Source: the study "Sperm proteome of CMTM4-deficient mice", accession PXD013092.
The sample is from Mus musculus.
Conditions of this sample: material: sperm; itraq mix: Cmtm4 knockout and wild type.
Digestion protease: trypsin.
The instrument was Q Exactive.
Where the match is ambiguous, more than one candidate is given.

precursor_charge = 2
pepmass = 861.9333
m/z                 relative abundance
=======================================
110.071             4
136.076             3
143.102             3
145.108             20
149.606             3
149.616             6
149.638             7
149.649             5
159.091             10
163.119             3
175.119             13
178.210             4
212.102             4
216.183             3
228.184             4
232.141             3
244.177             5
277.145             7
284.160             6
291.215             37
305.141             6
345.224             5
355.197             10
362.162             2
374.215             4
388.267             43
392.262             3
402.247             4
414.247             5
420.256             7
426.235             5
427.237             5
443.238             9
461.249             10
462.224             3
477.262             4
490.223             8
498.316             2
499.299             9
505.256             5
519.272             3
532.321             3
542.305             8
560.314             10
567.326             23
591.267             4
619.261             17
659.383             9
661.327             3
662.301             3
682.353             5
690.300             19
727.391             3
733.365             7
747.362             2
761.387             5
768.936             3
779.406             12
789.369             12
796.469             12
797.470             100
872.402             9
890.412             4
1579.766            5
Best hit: (itraq4)-C(cam)GQEAVTMWQPK(itraq4)
Estimated confidence: 0.99
Error: +2.8 ppm
Matched intensity: 37%
Bonds covered: 9 of 11
From protein: Tektin-like protein 1 (Tektl1, Q9D4K7)
Position in protein: 39-50
Observed mass: 1721.852 Da
Fragment matches: y2 (388.27); y1 (291.22); cleaved tag (145.11); b5 (690.30); b4 (619.26); b6 (789.37); imm(W) (159.09); b7-H2O (872.40); y3-NH3 (499.30); b3 (490.22); a1 (277.15); b1 (305.14); a4 (591.27); b7 (890.41); a3 (462.22); a5 (662.30); y3-H2O (498.32); b2 (362.16)